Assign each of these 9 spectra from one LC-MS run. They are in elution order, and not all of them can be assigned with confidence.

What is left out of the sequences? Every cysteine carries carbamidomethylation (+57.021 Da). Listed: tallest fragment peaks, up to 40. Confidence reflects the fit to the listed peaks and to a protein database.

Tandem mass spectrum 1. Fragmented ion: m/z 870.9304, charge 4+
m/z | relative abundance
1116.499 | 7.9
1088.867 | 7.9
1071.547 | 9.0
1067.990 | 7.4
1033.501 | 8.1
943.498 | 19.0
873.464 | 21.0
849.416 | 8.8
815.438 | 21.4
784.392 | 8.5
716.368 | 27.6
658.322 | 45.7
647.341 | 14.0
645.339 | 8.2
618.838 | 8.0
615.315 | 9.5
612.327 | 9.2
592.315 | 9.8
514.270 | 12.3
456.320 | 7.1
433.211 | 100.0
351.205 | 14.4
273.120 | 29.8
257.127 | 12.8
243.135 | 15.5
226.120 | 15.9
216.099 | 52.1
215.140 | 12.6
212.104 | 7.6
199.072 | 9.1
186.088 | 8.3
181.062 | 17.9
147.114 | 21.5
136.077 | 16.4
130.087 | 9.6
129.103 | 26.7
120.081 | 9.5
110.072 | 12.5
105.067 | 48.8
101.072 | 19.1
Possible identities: {"SQGLSPNLIHSHPHNYPQGSQEQQVTTYGFK picked at isotope +1": "70%", "SQGLSPNLIHSHPHN[+0.9840]YPQGSQEQQVTTYGFK": "10%", "SQGLSPN[+0.9840]LIHSHPHNYPQGSQEQQVTTYGFK": "10%"}
Ions assigned for the leading candidate: Q immonium (101.072); H immonium (110.072); F immonium (120.081); y1-H2O+ (129.103); y1-NH3+ (130.087); Y immonium (136.077); y1+ (147.114); QG internal (186.088); b2-NH3+ (199.072); PN internal (212.104); b2+ (216.099); PQ internal (226.120); QQ internal (257.127); b3+ (273.120); y3+ (351.205); y4+ (514.270); y5+ (615.315); y6+ (716.368); y7+ (815.438); y15++ (849.416); y8+ (943.498); y9+ (1071.547); y29+++ (1088.867)

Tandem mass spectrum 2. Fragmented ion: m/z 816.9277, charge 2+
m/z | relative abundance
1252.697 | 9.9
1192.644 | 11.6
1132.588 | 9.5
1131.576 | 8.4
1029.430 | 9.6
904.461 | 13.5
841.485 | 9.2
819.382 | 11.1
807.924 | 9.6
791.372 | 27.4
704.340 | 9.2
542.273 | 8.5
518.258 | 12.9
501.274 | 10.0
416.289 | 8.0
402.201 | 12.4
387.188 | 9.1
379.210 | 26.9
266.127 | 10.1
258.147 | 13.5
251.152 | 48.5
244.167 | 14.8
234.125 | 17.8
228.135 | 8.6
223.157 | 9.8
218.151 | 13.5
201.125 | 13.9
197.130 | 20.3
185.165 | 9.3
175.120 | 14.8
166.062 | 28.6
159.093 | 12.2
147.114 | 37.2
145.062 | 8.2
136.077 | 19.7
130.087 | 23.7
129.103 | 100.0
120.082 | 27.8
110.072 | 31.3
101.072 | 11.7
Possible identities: {"KTGDVNLLSWNQEK picked at isotope +1": "99%"}
Ions assigned: Q immonium (101.072); y1-H2O+ (129.103); y1-NH3+ (130.087); y1+ (147.114); W immonium (159.093); y2-H2O+ (258.147); y3-NH3+ (387.188); b4+ (402.201); b5+ (501.274); y4+ (518.258); y5+ (704.340); y6+ (791.372); parent-NH3++ (807.924); b8+ (841.485); y7+ (904.461); y9+ (1131.576); y9+ M+1 (1132.588)

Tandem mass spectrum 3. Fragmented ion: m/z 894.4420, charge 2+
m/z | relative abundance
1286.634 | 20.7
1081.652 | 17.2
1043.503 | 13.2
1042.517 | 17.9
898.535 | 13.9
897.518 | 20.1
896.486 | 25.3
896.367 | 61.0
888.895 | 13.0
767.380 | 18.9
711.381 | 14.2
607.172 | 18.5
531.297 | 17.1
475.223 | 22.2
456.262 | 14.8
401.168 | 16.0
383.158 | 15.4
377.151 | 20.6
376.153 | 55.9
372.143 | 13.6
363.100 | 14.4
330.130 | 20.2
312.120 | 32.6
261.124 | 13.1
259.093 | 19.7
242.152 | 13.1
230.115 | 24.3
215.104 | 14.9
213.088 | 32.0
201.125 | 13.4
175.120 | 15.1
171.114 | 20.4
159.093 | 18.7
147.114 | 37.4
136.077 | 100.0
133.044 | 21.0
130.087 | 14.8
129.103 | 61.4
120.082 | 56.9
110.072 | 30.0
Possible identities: {"CSDEDVAISLIQHTAK picked at isotope +1": "90%"}
Ions assigned: H immonium (110.072); y1-H2O+ (129.103); y1-NH3+ (130.087); a1+ (133.044); y1+ (147.114); y2-NH3+ (201.125); b3+ (363.100); y4+ (456.262); b5+ (607.172); y8+ (897.518); y10+ (1081.652)

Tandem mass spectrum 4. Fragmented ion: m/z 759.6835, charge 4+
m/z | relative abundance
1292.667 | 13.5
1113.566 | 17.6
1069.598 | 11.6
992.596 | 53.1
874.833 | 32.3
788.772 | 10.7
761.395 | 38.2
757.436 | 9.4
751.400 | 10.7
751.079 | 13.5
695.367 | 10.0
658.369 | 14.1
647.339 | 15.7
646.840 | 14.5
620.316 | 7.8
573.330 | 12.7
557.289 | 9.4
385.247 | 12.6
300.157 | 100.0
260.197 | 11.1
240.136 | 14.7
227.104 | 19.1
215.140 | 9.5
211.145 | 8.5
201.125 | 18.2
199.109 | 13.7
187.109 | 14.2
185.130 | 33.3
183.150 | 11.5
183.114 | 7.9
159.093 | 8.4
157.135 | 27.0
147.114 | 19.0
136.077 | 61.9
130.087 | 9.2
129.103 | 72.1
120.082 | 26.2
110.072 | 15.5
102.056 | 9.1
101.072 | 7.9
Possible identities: {"LADLPEGQDIVRPVSNPLKPSGHLQILK picked at isotope +1": "35%", "LADLPEGQDIVRPVSN[+0.9840]PLKPSGHLQILK": "15%", "LADLPEGQ[+0.9840]DIVRPVSNPLKPSGHLQILK": "5%"}
Ions assigned for the leading candidate: Q immonium (101.072); E immonium (102.056); H immonium (110.072); y1-H2O+ (129.103); y1-NH3+ (130.087); y1+ (147.114); a2+ (157.135); b2+ (185.130); y2+ (260.197); b3+ (300.157); PSGHLQ internal (620.316); y24+++ (874.833); y9+ (992.596)

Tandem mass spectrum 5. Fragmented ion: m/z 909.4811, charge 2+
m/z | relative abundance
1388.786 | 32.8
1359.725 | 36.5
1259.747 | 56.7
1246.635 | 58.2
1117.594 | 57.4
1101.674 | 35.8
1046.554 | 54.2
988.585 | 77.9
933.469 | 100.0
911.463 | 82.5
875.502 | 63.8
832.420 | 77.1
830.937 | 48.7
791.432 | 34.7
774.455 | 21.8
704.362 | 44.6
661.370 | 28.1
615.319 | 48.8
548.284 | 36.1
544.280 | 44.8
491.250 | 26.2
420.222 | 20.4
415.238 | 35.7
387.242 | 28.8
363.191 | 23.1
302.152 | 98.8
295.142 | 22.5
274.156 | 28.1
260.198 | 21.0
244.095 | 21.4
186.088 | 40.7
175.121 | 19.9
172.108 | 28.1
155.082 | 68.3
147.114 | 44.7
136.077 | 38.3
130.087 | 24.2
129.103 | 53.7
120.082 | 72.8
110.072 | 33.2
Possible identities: {"ANNEEGTIITLIQSTGR picked at isotope +1": "98%"}
Ions assigned: y1+ (175.121); b2+ (186.088); y4+ (420.222); y5+ (548.284); y6+ (661.370); y7+ (774.455); y8+ (875.502); y9+ (988.585); y10+ (1101.674); y12+ (1259.747); y13+ (1388.786)

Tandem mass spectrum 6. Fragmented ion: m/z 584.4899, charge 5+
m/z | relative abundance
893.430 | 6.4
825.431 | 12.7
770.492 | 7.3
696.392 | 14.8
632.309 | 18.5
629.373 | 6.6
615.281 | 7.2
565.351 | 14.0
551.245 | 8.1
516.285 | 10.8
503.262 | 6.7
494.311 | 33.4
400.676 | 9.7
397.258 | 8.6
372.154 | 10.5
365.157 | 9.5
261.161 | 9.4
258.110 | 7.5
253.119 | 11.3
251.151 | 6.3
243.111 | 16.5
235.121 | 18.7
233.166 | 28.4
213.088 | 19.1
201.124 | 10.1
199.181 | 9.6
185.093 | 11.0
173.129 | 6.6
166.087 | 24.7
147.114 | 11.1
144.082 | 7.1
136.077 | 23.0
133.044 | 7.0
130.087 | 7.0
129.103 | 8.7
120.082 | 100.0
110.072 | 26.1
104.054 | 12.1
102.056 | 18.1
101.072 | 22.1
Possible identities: {"FINQELTPDMFTHAFATQEMAPHLK picked at isotope +1": "90%"}
Ions assigned: Q immonium (101.072); E immonium (102.056); M immonium (104.054); H immonium (110.072); F immonium (120.082); y1-H2O+ (129.103); y1-NH3+ (130.087); y1+ (147.114); PD-CO internal (185.093); PD internal (213.088); a2+ (233.166); PH internal (235.121); NQ internal (243.111); HL internal (251.151); QE internal (258.110); b2+ (261.161); NQE internal (372.154); y3+ (397.258); y4+ (494.311); b4+ (503.262); y5+ (565.351); b5-NH3+ (615.281); b5+ (632.309); y6+ (696.392); y7+ (825.431)

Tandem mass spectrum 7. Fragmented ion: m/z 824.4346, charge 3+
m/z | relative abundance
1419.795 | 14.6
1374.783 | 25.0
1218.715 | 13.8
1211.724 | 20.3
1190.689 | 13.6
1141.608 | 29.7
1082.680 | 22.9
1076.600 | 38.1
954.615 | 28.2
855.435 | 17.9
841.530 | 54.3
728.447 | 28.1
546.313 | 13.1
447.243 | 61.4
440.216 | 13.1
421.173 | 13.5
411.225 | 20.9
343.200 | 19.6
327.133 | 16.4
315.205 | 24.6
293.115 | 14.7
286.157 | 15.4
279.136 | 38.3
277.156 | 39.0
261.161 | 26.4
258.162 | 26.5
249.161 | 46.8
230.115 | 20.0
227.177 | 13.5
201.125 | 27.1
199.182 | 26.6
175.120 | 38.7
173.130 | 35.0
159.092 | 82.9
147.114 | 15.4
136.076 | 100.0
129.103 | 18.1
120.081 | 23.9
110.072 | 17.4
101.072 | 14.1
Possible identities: {"TVYLGNLPNDLEPHELLDYVR picked at isotope +1": "40%"}
Ions assigned: H immonium (110.072); Y immonium (136.076); a2+ (173.130); y1+ (175.120); b2+ (201.125); LPND internal (440.216); y14++ (855.435); y9+ (1141.608)

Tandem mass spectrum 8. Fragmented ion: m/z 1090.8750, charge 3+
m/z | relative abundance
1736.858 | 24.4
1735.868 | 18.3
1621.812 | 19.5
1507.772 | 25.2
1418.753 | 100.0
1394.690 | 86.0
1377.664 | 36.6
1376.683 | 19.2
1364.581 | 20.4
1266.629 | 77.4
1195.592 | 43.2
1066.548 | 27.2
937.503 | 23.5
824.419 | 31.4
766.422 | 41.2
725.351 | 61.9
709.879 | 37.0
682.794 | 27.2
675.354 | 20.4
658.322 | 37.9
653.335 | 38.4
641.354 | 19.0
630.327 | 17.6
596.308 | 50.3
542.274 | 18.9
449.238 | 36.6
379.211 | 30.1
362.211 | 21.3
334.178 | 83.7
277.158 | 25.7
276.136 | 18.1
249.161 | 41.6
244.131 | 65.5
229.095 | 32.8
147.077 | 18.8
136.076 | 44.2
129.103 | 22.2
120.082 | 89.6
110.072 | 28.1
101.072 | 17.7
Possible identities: {"QLHYVYENDSDFQVIPTFGHLITFNSGK picked at isotope +1": "60%"}
Ions assigned: a1+ (101.072); H immonium (110.072); F immonium (120.082); y1-H2O+ (129.103); Y immonium (136.076); ITF internal (362.211); b3+ (379.211); b4+ (542.274); y6+ (653.335); b11++ (682.794); y13++ (709.879); b11+ (1364.581); y13+ (1418.753)

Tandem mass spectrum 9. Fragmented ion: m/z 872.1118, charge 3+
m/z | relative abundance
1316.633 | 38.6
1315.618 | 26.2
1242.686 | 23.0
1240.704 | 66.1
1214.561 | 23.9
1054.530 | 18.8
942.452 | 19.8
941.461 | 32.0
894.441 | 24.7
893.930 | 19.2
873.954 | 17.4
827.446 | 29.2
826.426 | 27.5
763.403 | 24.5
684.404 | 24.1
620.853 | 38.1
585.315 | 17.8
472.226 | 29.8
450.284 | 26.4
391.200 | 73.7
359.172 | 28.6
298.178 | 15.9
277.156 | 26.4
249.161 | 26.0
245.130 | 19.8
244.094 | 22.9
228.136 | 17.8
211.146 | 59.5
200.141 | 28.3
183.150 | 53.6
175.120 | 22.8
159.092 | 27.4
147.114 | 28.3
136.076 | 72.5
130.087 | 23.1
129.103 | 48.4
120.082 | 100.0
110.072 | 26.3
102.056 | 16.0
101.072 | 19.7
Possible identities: {"IPISSLSEPFNITCIDFNDFRK picked at isotope +1": "90%"}
Ions assigned: E immonium (102.056); F immonium (120.082); y1-H2O+ (129.103); y1-NH3+ (130.087); y1+ (147.114); a2+ (183.150); b2+ (211.146); PIS internal (298.178); PFN internal (359.172); y3+ (450.284); y6+ (826.426); b8+ (827.446); y14++ (893.930); y7+ (941.461); y8+ (1054.530); y9+ (1214.561); y10+ (1315.618)

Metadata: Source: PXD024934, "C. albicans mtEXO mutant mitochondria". The sample derives from Candida albicans. Sample conditions: material: isolated mitochondria; extract: FASP trypsin digest. Proteins were proteolysed with trypsin. Mass spectrometer: LTQ Orbitrap Elite. Fragmentation method: HCD.